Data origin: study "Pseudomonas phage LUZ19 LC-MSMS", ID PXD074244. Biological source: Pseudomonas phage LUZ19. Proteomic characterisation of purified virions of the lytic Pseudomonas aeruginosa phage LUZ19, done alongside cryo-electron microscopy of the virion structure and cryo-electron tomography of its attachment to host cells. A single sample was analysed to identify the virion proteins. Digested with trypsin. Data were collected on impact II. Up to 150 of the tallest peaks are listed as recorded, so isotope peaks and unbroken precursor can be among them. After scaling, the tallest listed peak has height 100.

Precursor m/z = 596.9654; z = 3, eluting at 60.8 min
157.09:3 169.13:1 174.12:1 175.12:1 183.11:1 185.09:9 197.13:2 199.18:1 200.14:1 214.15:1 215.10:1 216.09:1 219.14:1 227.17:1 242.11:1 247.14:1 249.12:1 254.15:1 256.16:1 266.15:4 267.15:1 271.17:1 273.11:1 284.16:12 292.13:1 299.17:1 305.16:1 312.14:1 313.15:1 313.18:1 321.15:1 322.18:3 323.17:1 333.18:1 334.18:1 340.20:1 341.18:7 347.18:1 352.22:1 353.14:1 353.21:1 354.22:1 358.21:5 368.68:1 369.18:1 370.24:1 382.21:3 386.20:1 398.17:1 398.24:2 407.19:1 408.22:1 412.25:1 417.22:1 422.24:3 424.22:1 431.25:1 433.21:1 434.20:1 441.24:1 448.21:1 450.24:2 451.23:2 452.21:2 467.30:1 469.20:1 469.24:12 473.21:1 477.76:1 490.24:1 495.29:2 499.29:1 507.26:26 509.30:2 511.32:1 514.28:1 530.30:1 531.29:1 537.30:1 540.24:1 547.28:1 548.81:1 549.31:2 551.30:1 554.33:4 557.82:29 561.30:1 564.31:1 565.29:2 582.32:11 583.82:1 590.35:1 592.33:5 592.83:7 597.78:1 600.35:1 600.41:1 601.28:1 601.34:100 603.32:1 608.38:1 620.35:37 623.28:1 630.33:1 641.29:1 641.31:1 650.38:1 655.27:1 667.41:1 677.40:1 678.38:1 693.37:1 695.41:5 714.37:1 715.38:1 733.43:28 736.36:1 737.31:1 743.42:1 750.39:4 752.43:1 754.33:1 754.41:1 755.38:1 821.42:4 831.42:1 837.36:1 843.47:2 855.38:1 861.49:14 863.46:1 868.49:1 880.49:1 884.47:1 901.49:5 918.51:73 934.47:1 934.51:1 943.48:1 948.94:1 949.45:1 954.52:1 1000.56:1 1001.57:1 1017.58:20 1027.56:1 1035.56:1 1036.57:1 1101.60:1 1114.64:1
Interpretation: VDPDANAATIAGYLNQR
How sure: about even
Lower-ranked matches: -
Neutral mass: 1787.874 Da
Assignments:
| m/z | ion |
|---|---|
| 175.12 | y(1) |
| 215.10 | b(2) |
| 284.16 | a(3) |
| 347.18 | y(5)^2 |
| 417.22 | y(3) |
| 530.30 | y(4) |
| 693.37 | y(5) |
| 737.31 | b(8)-NH3 |
| 750.39 | y(6) |
| 754.33 | b(8) |
| 821.42 | y(7) |
| 837.36 | b(9)-H2O |
| 855.38 | b(9) |
| 934.51 | y(8) |
| 1035.56 | y(9) |
| 1036.57 | y(9) M+1 |